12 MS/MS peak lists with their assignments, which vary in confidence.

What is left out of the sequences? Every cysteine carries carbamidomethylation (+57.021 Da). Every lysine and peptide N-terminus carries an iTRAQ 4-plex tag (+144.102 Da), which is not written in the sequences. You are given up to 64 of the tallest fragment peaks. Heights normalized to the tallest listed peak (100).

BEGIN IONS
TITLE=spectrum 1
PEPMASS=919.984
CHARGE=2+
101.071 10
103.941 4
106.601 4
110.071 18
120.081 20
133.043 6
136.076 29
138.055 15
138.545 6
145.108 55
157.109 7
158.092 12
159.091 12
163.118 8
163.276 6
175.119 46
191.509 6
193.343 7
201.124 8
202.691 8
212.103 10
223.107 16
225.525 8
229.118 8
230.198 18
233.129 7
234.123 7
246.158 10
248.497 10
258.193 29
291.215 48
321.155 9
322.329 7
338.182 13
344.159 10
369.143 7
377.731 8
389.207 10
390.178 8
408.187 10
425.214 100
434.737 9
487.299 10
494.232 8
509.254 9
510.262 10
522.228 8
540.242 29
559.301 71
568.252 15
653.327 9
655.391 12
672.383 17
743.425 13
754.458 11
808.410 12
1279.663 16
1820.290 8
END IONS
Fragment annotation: none
Potential peptides: no confident match
Measured neutral mass: 1837.953 Da

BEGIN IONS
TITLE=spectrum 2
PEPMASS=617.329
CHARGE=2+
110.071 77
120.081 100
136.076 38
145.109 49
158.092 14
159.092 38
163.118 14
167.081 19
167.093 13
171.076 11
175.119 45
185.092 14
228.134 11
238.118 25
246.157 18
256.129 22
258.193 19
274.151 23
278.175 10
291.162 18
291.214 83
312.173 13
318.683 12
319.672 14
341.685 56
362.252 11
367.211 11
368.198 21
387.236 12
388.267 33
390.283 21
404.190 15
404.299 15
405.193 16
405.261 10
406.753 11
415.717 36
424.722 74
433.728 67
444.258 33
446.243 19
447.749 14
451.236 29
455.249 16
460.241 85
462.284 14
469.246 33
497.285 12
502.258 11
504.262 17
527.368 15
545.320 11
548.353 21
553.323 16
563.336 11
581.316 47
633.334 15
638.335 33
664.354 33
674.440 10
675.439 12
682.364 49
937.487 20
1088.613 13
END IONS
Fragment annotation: none
Potential peptides: unknown
Measured neutral mass: 1232.643 Da

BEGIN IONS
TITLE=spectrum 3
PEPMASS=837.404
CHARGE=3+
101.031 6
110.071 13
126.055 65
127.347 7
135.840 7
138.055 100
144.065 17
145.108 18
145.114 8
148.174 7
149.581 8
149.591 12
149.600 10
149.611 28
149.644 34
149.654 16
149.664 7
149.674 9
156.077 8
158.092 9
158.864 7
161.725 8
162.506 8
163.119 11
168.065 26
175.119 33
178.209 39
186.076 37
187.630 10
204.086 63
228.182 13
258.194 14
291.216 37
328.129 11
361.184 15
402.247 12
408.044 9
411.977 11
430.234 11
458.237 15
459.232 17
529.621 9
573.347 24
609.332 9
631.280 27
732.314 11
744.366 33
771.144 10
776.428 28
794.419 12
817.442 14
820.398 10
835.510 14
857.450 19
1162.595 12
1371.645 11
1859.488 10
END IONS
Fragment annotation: none
Potential peptides: unknown
Measured neutral mass: 2509.190 Da

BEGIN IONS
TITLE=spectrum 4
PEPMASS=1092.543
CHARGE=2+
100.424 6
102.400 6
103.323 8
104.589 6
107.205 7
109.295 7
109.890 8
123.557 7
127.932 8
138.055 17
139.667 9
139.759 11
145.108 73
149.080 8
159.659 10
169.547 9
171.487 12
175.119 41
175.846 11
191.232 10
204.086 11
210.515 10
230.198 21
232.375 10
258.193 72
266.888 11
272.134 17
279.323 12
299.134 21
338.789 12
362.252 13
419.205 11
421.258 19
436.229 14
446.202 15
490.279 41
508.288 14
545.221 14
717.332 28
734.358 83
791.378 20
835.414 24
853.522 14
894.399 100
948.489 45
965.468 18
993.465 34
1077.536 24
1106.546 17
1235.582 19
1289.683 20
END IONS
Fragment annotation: none
Potential peptides: no confident match
Measured neutral mass: 2183.071 Da

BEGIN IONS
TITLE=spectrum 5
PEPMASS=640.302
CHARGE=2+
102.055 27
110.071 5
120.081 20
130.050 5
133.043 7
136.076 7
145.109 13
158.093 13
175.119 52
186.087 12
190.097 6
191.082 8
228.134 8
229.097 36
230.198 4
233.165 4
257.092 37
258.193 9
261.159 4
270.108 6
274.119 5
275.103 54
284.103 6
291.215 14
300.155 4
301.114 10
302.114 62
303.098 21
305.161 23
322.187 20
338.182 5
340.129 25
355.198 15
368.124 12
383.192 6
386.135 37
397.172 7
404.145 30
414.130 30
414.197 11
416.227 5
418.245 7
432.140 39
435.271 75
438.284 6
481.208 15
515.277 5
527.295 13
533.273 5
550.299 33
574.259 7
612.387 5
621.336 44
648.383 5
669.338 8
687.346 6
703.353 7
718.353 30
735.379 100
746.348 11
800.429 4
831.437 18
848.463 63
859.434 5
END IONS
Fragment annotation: none
Potential peptides: unidentified
Measured neutral mass: 1278.589 Da

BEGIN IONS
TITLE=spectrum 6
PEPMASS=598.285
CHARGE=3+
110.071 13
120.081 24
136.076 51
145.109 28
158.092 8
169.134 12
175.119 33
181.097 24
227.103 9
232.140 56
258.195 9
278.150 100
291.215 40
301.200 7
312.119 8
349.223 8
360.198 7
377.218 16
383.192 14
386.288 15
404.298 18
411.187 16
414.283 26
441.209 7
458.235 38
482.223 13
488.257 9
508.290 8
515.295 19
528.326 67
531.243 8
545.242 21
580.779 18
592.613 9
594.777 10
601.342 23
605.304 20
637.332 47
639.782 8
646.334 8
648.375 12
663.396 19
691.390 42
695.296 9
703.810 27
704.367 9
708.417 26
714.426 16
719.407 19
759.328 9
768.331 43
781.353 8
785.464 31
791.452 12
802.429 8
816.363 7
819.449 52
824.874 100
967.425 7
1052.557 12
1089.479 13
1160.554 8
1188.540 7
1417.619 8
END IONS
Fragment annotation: none
Potential peptides: no reliable match
Measured neutral mass: 1791.833 Da

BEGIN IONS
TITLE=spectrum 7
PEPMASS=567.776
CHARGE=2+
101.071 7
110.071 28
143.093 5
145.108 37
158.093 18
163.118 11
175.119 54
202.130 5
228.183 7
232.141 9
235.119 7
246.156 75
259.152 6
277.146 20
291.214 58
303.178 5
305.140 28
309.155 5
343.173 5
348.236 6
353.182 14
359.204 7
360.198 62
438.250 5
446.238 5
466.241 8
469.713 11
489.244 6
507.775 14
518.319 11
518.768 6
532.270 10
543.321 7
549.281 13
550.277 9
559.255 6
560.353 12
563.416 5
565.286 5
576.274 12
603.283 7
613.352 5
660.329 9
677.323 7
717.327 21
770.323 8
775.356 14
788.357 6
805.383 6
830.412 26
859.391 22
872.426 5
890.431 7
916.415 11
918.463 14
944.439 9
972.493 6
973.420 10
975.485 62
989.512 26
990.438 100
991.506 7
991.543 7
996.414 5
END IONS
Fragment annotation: none
Potential peptides: not identified
Measured neutral mass: 1133.537 Da

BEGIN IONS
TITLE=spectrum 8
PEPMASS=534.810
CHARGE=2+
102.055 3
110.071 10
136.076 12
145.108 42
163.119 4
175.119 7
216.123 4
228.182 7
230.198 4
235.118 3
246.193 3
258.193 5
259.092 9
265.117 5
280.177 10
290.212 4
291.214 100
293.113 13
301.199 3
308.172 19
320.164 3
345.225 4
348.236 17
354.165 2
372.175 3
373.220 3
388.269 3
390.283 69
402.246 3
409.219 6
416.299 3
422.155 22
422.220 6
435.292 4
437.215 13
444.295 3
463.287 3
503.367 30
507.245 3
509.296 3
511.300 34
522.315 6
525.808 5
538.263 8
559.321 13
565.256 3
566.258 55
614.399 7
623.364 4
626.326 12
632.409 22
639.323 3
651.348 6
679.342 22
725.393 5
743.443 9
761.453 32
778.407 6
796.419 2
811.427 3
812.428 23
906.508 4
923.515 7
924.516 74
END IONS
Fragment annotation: none
Potential peptides: unknown
Measured neutral mass: 1067.605 Da

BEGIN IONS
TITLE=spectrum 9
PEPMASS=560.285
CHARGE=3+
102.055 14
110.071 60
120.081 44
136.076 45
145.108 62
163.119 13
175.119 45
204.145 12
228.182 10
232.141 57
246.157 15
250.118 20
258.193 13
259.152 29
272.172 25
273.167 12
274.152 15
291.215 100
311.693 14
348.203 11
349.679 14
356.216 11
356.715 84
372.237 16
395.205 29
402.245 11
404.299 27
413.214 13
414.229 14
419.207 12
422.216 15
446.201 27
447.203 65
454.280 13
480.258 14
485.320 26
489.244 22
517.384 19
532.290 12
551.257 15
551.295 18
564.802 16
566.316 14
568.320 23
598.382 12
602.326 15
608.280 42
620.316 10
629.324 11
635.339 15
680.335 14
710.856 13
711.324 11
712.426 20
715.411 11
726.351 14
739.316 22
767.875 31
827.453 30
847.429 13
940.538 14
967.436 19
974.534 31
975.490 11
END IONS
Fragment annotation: none
Potential peptides: unknown
Measured neutral mass: 1677.833 Da

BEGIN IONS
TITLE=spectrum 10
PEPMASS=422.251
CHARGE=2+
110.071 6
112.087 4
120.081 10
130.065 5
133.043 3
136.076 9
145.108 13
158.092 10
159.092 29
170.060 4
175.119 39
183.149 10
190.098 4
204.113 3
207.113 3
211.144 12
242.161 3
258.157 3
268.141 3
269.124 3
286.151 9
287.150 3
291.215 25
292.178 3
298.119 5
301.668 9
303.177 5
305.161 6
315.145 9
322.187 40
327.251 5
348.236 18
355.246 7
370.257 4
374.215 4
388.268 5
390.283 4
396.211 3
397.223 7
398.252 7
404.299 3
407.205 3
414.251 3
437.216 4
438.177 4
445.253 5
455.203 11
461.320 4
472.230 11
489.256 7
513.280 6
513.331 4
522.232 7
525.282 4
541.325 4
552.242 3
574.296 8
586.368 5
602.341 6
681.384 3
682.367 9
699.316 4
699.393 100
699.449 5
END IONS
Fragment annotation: none
Potential peptides: no confident match
Measured neutral mass: 842.487 Da

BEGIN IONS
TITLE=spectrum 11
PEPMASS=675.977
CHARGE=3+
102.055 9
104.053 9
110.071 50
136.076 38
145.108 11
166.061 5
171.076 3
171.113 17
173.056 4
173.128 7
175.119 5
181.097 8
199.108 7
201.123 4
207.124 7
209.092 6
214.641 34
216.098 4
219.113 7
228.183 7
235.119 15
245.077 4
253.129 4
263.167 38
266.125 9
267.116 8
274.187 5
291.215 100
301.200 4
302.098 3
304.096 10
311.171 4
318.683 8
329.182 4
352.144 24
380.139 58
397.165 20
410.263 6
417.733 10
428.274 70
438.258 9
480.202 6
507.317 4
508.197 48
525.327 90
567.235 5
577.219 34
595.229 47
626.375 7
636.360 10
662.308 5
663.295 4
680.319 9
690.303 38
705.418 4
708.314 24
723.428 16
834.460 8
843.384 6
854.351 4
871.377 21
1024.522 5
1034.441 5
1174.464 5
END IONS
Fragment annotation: none
Potential peptides: unassigned
Measured neutral mass: 2024.909 Da

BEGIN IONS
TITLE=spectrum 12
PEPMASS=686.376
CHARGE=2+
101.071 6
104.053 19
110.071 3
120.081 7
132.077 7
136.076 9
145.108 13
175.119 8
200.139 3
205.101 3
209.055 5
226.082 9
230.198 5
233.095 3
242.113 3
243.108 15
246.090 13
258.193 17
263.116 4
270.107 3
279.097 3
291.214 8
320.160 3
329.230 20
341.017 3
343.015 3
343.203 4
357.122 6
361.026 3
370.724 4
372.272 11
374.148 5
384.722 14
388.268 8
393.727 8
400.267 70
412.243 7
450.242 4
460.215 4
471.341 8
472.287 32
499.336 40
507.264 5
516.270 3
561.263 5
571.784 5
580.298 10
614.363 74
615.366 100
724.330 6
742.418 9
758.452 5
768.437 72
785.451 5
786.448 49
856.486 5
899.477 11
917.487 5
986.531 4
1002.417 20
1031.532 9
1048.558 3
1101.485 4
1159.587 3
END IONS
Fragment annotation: none
Potential peptides: no peptide assigned
Measured neutral mass: 1370.737 Da

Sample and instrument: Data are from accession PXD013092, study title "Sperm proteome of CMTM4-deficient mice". The biological source of the sample is Mus musculus. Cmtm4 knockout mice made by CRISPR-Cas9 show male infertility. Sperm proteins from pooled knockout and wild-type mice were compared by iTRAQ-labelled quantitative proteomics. The sample: material: sperm; itraq mix: Cmtm4 knockout and wild type. Proteins were cut into peptides with trypsin. Data were collected on Q Exactive.